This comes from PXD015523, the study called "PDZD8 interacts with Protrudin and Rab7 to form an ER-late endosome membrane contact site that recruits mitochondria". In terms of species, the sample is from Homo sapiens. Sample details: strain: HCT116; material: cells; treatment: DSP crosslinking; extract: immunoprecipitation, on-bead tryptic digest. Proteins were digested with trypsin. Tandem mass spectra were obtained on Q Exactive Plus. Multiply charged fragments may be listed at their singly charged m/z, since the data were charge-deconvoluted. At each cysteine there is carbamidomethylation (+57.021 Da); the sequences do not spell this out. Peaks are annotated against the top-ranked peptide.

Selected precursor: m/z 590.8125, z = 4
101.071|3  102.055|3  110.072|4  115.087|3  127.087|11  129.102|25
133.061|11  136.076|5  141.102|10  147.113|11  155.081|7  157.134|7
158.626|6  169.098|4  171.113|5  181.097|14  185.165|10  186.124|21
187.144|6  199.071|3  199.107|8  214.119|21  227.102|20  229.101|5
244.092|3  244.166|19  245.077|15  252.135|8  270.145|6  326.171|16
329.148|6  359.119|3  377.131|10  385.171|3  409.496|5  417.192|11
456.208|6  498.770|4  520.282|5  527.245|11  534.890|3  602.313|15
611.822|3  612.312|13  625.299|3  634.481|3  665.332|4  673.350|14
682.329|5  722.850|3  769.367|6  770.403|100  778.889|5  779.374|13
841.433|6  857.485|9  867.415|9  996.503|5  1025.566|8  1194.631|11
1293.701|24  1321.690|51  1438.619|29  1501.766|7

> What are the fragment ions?
147.113 -> y1 +K, 244.166 -> y2 +P, 602.313 -> y6, 673.350 -> y7 +A, 770.403 -> y8 +P, 841.433 -> y9 +A, 417.192 -> b3 +RME, 682.329 -> b6 +PPA, 769.367 -> b7 +S, 498.770 -> b9²⁺ +KV, 611.822 -> b11²⁺ +PE, 1321.690 -> b12 +V, 129.102 -> y1-H2O, 1501.766 -> b14-H2O, 1293.701 -> a12, 252.135 -> internal PTA-H2O, 270.145 -> internal PTA, 326.171 -> internal VPE, 385.171 -> internal PATD, 456.208 -> internal PATDA, 527.245 -> internal PATDAA, 102.055 -> imm. E

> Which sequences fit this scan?
RMEPPASKVPEVPTAPATDAAPK [99%]

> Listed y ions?
y1, y2, y6, y7, y8 and y9.

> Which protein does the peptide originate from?
Septin-9 (SEPTIN9, Q9UHD8), residues 164 to 186.

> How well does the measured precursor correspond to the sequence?
Calculated m/z 590.8124 implies an error of +0.1 ppm.

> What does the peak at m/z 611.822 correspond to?
What appears at m/z 611.822 is b11²⁺, namely the first 11 residues (RMEPPASKVPE), charge 2+.